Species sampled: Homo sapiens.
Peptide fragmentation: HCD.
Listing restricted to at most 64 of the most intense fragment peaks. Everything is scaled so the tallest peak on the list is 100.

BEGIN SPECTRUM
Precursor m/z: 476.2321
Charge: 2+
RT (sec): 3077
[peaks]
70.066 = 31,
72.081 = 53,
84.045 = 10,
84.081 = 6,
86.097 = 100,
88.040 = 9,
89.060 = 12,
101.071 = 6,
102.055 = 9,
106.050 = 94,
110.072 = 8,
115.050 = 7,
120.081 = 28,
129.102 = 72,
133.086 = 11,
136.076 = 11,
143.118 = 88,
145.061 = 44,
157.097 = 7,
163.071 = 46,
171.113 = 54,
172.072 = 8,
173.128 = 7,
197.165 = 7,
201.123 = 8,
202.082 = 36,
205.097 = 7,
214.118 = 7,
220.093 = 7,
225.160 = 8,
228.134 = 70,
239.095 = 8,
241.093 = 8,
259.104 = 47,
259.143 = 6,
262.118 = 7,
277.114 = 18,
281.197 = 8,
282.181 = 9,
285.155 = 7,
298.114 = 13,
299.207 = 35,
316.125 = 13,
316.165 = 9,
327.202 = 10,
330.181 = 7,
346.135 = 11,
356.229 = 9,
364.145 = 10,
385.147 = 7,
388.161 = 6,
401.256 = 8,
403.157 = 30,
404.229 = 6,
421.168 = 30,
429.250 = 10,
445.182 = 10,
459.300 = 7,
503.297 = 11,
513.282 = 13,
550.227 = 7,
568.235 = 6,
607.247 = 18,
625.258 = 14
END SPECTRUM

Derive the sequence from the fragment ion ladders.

The 2+ precursor ion, m/z 476.2321, has neutral mass 950.450 Da.

y ladder (C-terminus first), start = water + proton (19.018):
y1 106.050: +87.032 = S
y2 163.071: +57.021 = G
y3 220.093: +57.022 = G
y4 277.114: +57.021 = G
y5 364.145: +87.031 = S
y6 421.168: +57.023 = G
y7 568.235: +147.067 = F
y8 625.258: +57.023 = G
Between the last y ion and the whole peptide (MH+): 326.20 = an unassigned stretch

b ions read from the N-terminal end; the starting point is a proton (1.007):
b2 171.113: +170.106 = a gap, perhaps A + V, or G + L/I
b3 228.134: +57.021 = G
b4 327.202: +99.068 = V

That gives (170.106 Da)GVGFGSGGGS; these steps do not settle the rest.

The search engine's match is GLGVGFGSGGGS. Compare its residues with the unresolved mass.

170.106 Da is GL, whose residues add up to 170.106.
Peptide mass: 950.446 Da (calculated).

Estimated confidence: confident
Peaks accounted for:
imm(V) 72.081
imm(L/I) 86.097
y1-H2O+ 88.040
y1+ 106.050
GG internal 115.050
imm(F) 120.081
GV-CO internal 129.102
a2+ 143.118
y2-H2O+ 145.061
GV internal 157.097
y2+ 163.071
b2+ 171.113
GGG internal 172.072
y3-H2O+ 202.082
GF internal 205.097
GVG internal 214.118
y3+ 220.093
b3+ 228.134
y4-H2O+ 259.104
GFG internal 262.118
y4+ 277.114
a4+ 299.207
b4+ 327.202
y5-H2O+ 346.135
y5+ 364.145
y6-H2O+ 403.157
y6+ 421.168
b6-H2O+ 513.282
y7-H2O+ 550.227
y7+ 568.235
y8-H2O+ 607.247
y8+ 625.258